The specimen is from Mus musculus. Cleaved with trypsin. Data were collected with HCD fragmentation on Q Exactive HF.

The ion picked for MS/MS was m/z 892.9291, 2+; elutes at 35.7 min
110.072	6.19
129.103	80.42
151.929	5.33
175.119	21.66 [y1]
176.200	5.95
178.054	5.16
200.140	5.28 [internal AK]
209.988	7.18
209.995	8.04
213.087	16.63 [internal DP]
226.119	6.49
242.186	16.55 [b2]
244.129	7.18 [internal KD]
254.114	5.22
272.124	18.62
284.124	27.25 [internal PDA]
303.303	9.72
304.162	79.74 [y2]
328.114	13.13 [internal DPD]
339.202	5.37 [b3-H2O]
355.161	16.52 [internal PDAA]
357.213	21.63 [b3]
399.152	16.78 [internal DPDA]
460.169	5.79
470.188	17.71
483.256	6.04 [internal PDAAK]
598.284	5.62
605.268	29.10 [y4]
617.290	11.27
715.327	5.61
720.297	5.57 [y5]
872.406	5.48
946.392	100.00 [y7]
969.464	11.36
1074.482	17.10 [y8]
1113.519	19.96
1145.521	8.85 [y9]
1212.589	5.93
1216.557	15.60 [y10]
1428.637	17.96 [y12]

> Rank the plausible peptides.
IKDPDAAKPEDWDER
Posterior probability: 0.99

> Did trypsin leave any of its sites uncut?
The sequence shows 1: after K2.

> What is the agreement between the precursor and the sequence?
With a calculated m/z of 892.9261, the error comes to +3.3 ppm.

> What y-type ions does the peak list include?
y1, y2, y4, y5, y7, y8, y9, y10 and y12.

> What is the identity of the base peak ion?
The peak at m/z 946.392 belongs to y7, i.e. the last 7 residues (PEDWDER), charge 1+.